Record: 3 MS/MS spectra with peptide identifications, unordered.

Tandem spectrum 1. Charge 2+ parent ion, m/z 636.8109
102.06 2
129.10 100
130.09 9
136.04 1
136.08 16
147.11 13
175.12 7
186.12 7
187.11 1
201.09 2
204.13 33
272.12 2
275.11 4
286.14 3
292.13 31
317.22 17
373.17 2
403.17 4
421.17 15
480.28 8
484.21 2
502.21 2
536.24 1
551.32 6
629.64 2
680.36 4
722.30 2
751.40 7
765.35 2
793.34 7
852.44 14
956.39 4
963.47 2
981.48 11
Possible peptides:
#1 M[Dioxidation]KETAEAYLGK - very likely
Theoretical neutral mass: 1271.6068 Da; Error: +0.4 ppm; Matched intensity: 95%; Bond coverage: 9 of 10; From protein: Heat shock 70 kDa protein (LMXM_28_2770, E9B099); Taxon: Leishmania mexicana
Peak labels:
102.06 2 imm(E)
129.10 100 y(1)-H2O
130.09 9 y(1)-NH3
136.04 1 a(1)
136.08 16 imm(Y)
147.11 13 y(1)
175.12 7 none
186.12 7 y(2)-H2O
187.11 1 y(2)-NH3
201.09 2 AE internal
204.13 33 y(2)
272.12 2 AEA internal
275.11 4 b(2)-NH3
286.14 3 none
292.13 31 b(2)
317.22 17 y(3)
373.17 2 TAEA internal
403.17 4 b(3)-H2O
421.17 15 b(3)
480.28 8 y(4)
484.21 2 none
502.21 2 none
536.24 1 none
551.32 6 y(5)
629.64 2 none
680.36 4 y(6)
722.30 2 b(6)
751.40 7 y(7)
765.35 2 a(7)
793.34 7 b(7)
852.44 14 y(8)
956.39 4 b(8)
963.47 2 y(9)-H2O
981.48 11 y(9)

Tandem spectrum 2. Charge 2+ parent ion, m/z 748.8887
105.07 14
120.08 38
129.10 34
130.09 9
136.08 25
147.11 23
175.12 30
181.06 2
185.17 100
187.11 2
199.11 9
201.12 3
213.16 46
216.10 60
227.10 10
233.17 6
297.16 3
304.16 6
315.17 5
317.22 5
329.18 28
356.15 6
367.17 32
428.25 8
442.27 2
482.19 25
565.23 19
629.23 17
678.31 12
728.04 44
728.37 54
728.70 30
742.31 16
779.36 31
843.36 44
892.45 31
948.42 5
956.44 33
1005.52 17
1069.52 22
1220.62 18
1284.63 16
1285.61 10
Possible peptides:
#1 IVSQLLTLM[Oxidation]DGM[Dioxidation]K - very likely
Theoretical neutral mass: 1495.7626 Da; Error: +0.2 ppm; Matched intensity: 67%; Bond coverage: 9 of 12; From protein: Transitional endoplasmic reticulum ATPase,putative (LMXM_36_1370, E9ASQ6); Taxon: Leishmania mexicana
Peak labels:
105.07 14 none
120.08 38 none
129.10 34 y(1)-H2O
130.09 9 y(1)-NH3
136.08 25 none
147.11 23 y(1)
175.12 30 none
181.06 2 none
185.17 100 a(2)
187.11 2 VS internal
199.11 9 none
201.12 3 none
213.16 46 b(2)
216.10 60 SQ internal
227.10 10 none
233.17 6 none
297.16 3 VSQ-H2O internal
304.16 6 none
315.17 5 VSQ internal
317.22 5 none
329.18 28 SQL internal
356.15 6 none
367.17 32 y(3)
428.25 8 b(4)
442.27 2 SQLL internal
482.19 25 y(4)
565.23 19 y(5)-CH4SO
629.23 17 y(5)
678.31 12 y(6)-CH4SO
728.04 44 none
728.37 54 none
728.70 30 none
742.31 16 y(6)
779.36 31 y(7)-CH4SO
843.36 44 y(7)
892.45 31 y(8)-CH4SO
948.42 5 none
956.44 33 y(8)
1005.52 17 none
1069.52 22 y(9)
1220.62 18 y(11)-CH4SO
1284.63 16 y(11)
1285.61 10 none

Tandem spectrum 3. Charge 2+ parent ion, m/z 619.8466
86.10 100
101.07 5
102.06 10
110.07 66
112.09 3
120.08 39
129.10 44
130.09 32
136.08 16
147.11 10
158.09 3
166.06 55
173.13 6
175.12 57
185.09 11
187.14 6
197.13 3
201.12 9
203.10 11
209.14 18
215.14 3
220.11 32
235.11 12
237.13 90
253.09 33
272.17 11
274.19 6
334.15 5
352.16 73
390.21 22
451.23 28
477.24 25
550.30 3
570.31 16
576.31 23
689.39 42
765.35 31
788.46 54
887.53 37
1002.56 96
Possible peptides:
#1 VHDVVLVGGSTR - near certain
Theoretical neutral mass: 1237.6779 Da; Error: +0.6 ppm; Matched intensity: 67%; Bond coverage: 8 of 11
Peak labels:
86.10 100 imm(L/I)
101.07 5 none
102.06 10 none
110.07 66 imm(H)
112.09 3 imm(R-NH3)
120.08 39 none
129.10 44 none
130.09 32 none
136.08 16 none
147.11 10 none
158.09 3 y(1)-NH3
166.06 55 none
173.13 6 none
175.12 57 y(1)
185.09 11 none
187.14 6 none
197.13 3 none
201.12 9 none
203.10 11 none
209.14 18 a(2)
215.14 3 none
220.11 32 none
235.11 12 none
237.13 90 b(2)
253.09 33 HD internal
272.17 11 none
274.19 6 none
334.15 5 b(3)-H2O
352.16 73 b(3)
390.21 22 none
451.23 28 b(4)
477.24 25 y(5)
550.30 3 b(5)
570.31 16 y(11)++
576.31 23 y(6)
689.39 42 y(7)
765.35 31 none
788.46 54 y(8)
887.53 37 y(9)
1002.56 96 y(10)

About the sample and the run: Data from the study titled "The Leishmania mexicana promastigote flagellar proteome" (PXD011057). Species sampled: Leishmania mexicana MHOM/GT/2001/U1103. The sample: run type: fraction series; time: promastigote stage; material: deflagellated cell bodies; extract: detergent-soluble (1% octylglucoside supernatant); fraction: gel slice 3. The proteins had been digested by trypsin. MS/MS acquired on Q Exactive.